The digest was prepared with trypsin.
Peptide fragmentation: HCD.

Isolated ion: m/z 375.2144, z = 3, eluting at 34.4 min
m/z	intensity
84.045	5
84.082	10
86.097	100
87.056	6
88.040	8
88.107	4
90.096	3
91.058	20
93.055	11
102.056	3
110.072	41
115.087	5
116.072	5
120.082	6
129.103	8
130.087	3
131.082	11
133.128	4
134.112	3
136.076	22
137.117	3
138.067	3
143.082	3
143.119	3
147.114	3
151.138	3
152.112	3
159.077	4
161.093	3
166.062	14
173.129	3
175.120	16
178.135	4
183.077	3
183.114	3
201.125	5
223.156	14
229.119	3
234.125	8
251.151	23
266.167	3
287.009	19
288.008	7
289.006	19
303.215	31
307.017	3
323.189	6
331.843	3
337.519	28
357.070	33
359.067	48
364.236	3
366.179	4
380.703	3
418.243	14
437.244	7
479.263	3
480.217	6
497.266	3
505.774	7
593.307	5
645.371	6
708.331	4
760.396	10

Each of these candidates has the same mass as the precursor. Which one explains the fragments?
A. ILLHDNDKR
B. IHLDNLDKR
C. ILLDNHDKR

Chosen: B (IHLDNLDKR). Matching the b and y ions to the spectrum gives 5 for A, 15 for B and 5 for C.

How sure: 0.99
Explained peaks:
| m/z | ion |
|---|---|
| 84.082 | imm K-NH3 |
| 86.097 | imm L/I |
| 87.056 | imm N |
| 88.040 | imm D |
| 110.072 | imm H |
| 152.112 | y2(2+) |
| 175.120 | y1 |
| 201.125 | internal LD-CO |
| 223.156 | a2 |
| 229.119 | internal LD |
| 251.151 | b2 |
| 266.167 | y4(2+) |
| 303.215 | y2 |
| 323.189 | y5(2+) |
| 337.519 | y8(3+) |
| 364.236 | b3 |
| 366.179 | internal HLD |
| 380.703 | y6(2+) |
| 418.243 | y3 |
| 437.244 | y7(2+) |
| 479.263 | b4 |
| 497.266 | y8-NH3(2+) |
| 505.774 | y8(2+) |
| 593.307 | b5 |
| 645.371 | y5 |
| 760.396 | y6 |